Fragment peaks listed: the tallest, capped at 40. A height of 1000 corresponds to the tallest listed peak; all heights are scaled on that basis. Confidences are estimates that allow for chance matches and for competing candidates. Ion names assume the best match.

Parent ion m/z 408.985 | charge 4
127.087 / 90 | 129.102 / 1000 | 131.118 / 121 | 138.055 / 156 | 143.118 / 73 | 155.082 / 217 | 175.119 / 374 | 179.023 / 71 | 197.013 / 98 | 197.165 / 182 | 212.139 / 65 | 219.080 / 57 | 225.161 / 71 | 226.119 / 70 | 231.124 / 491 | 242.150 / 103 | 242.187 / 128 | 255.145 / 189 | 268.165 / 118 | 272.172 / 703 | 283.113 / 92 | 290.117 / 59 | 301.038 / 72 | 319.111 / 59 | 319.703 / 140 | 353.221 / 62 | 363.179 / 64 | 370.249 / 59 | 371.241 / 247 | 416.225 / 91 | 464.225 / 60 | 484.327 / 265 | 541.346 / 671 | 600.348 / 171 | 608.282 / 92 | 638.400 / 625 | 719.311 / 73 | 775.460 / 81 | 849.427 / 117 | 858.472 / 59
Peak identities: 127.087 = int(PG-CO), 155.082 = int(PG), 175.119 = y1, 225.161 = b2-NH3, 242.150 = int(LQ), 242.187 = b2, 255.145 = y2-NH3, 268.165 = int(PGL), 272.172 = y2, 319.703 = y6++, 353.221 = b3-NH3, 370.249 = b3, 371.241 = y3, 484.327 = y4, 541.346 = y5, 638.400 = y6, 775.460 = y7, 858.472 = b8
Rank 1: KLQGSTDKHPGLVPR
Reliability: 0.99
Modifications: none
Chemical formula: C71H121N23O21
Monoisotopic mass: 1631.9107 Da
Species: Leishmania tarentolae
Residues whose order the peaks leave open: K1-L2, G4-K8

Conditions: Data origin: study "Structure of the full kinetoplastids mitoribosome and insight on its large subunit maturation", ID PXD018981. Organisms in this study: Leishmania tarentolae and Trypanosoma cruzi cruzi. Proteolysis was carried out with trypsin. Precursors were fragmented using HCD; instrument: Q Exactive.